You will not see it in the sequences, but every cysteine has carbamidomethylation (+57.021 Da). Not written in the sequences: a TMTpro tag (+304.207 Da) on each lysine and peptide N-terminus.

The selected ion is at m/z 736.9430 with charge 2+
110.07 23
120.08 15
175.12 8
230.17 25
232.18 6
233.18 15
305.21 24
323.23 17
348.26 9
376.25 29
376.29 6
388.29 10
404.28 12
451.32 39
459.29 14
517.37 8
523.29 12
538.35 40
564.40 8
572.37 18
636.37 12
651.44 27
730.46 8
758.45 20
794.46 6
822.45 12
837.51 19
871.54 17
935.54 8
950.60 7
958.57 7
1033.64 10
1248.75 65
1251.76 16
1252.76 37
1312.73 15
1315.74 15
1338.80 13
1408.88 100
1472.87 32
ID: AM[+15.9949]LWISK (prob. 99%)
Formula: C56[13C]14H115N11[15N]4O16S
Monoisotopic mass: 1471.8718 Da
Precursor mass error: -0.2 ppm
Intensity explained: 46%
Backbone bonds with an ion: 6 of 6
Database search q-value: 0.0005
Protein: ATP-dependent 6-phosphofructokinase (PFKP, A0A9F2PLJ8)
Species: Python bivittatus
Order taken from the database: none
Peak assignments: 451.32: y1+, 538.35: y2+, 651.44: y3+, 837.51: y4+, 950.60: y5+, 376.25: b1+, 523.29: b2+, 636.37: b3+, 822.45: b4+, 935.54: b5+, 1033.64: y6-CH4SO+, 459.29: b2-CH4SO+, 572.37: b3-CH4SO+, 758.45: b4-CH4SO+, 871.54: b5-CH4SO+, 958.57: b6-CH4SO+, 348.26: a1+, 794.46: a4+, 1472.87: precursor+, 305.21: intact tag

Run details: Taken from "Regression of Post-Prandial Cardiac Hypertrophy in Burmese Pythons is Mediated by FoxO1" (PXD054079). Sample from Python bivittatus. The sample: material: heart ventricle tissue; mixed: pooled feeding timepoints (TMT multiplex). For digestion, trypsin was used. Tandem mass spectra were obtained on Q Exactive HF-X. Fragment m/z values are singly charged equivalents where a charge could be assigned, and as recorded otherwise.